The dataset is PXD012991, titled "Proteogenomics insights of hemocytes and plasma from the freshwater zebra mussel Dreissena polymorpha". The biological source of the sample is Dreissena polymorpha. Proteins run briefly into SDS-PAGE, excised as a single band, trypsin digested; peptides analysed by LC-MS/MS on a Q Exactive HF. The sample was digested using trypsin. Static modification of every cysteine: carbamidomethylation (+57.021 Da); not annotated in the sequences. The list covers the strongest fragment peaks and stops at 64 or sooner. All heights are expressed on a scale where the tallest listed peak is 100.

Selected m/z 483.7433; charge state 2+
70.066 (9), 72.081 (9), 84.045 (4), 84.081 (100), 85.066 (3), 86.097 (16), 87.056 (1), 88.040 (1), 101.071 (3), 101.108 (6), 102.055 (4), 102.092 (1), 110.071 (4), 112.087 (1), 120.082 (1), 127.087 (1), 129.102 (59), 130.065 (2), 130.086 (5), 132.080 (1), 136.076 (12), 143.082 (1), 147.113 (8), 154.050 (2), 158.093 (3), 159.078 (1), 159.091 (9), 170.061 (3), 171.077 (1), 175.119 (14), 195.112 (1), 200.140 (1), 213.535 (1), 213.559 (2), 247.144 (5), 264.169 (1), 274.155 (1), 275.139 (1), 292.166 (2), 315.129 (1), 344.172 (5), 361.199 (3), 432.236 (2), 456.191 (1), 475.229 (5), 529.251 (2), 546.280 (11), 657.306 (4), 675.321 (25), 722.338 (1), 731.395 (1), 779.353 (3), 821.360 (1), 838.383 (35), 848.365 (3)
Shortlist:
1) KYENAWR (confidence 99%)
Precursor mass error: +0.1 ppm; Bond coverage: 6 of 6; Species: Dreissena polymorpha; Observed mass: 965.472 Da; Order not fixed by the main ion series: none
Matched peaks:
* 84.081 = imm K-NH3
* 838.383 = y6
* 675.321 = y5
* 175.119 = y1
* 136.076 = imm Y
* 546.280 = y4
* 159.091 = imm W
* 101.108 = a1
* 344.172 = y2-NH3
* 475.229 = prec-NH3++
* 102.055 = imm E
* 84.045 = imm E-H2O
* 657.306 = y5-H2O
* 158.093 = y1-NH3
* 361.199 = y2
* 432.236 = y3
* 529.251 = y4-NH3
* 292.166 = b2
* 275.139 = b2-NH3
* 112.087 = imm R-NH3
* 274.155 = b2-H2O
* 315.129 = int(ENA)
* 821.360 = y6-NH3
* 87.056 = imm N
* 264.169 = a2